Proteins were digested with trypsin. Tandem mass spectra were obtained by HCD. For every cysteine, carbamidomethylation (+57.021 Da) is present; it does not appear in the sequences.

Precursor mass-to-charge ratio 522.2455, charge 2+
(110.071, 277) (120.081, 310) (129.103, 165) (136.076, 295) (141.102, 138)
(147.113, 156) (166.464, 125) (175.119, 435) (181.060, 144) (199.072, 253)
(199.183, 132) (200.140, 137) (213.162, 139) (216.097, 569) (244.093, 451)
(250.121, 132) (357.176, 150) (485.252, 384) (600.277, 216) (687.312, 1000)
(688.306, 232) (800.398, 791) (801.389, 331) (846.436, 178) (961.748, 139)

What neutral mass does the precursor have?
1042.476 Da, which is the difference m/z − 1.00728 multiplied by 2.

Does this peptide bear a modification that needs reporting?
No, there is none to report.

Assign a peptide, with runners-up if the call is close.
NELSDFYR - very strong

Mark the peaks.
y1 175.119
y3 485.252
y4 600.277
y5 687.312
y6 800.398
b2 244.093
b3 357.176
b6-H2O 688.306
a2 216.097
imm. F 120.081
imm. Y 136.076

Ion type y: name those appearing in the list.
y1, y3, y4, y5 and y6.

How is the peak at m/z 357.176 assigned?
At m/z 357.176: b3, corresponding to the first 3 residues (NEL), charge 1+.